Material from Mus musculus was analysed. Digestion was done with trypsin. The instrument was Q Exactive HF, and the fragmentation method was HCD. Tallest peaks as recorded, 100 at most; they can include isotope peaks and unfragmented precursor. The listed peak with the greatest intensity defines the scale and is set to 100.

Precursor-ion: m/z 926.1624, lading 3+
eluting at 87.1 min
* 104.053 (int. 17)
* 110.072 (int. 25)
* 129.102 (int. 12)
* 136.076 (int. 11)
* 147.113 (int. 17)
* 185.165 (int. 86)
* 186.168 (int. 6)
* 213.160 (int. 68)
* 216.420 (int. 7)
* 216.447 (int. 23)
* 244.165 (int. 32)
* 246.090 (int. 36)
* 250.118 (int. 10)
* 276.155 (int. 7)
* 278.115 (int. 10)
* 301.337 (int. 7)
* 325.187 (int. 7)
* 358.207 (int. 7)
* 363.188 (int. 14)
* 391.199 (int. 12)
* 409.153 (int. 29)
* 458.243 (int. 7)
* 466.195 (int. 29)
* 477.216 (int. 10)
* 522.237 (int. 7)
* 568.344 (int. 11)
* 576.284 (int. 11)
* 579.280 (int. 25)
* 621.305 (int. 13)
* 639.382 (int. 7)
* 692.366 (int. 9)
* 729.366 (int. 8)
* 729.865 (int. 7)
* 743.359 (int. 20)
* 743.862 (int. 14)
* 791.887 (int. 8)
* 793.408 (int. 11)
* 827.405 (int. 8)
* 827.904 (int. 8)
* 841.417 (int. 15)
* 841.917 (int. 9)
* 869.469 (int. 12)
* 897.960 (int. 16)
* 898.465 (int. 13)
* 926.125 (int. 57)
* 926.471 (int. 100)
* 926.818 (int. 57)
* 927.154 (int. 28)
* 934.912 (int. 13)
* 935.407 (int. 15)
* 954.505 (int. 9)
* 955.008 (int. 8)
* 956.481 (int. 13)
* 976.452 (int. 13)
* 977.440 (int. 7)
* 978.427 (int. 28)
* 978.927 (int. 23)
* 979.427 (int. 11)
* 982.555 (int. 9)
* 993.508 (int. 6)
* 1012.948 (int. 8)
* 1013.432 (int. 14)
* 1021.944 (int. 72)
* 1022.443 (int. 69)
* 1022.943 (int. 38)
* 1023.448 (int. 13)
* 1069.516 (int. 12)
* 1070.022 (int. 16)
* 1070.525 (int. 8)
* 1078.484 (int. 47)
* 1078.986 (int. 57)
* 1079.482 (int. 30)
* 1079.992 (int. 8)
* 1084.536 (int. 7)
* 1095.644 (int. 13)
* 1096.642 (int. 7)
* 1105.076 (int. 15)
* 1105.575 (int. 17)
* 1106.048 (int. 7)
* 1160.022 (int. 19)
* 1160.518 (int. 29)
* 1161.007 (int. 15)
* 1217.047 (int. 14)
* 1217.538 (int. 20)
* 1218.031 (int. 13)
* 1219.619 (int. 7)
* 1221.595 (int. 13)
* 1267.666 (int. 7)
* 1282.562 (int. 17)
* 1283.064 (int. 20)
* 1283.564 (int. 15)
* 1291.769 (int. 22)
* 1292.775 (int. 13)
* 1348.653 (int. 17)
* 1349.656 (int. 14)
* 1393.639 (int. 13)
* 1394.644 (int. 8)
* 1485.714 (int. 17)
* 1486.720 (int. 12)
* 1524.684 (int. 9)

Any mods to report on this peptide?
No, none.

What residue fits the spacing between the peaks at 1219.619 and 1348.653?
The step is 129.034; glutamate (E) has residue mass 129.043 and matches it.

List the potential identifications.
FYNELRVAPEEHPVLLTEAPLNPK - confident, 99%

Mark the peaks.
y1 +K	147.11
y2 +P	244.17
y3 +N	358.21
y5 +PL	568.34
y6 +A	639.38
y8 +TE	869.47
y9 +L	982.56
y10 +L	1095.64
y12 +PV	1291.77
b8	993.51
b10 +PE	1219.62
b11 +E	1348.65
b12 +H	1485.71
b12^2	743.36
b13^2 +P	791.89
b14^2 +V	841.42
b15^2 +L	897.96
b16^2 +L	954.51
b19^2 +TEA	1105.08
y1-H2O	129.10
PLN internal	325.19
immonium H	110.07
immonium Y	136.08
b12^2+i	743.86
b14^2+i	841.92
b15^2+i	898.47
b16^2+i	955.01
y10+i	1096.64
b19^2+i	1105.58
y12+i	1292.78
b11+i	1349.66
b12+i	1486.72

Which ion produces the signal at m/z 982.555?
m/z 982.555, ion y9, the last 9 residues (LTEAPLNPK), charge 1+.

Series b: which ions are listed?
b8, b10, b11, b12, b13, b14, b15, b16 and b19.

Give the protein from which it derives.
Actin, cytoplasmic 2 (Actg1, P63260), residues 90 to 113; the same sequence is also encoded elsewhere (other genes: 1).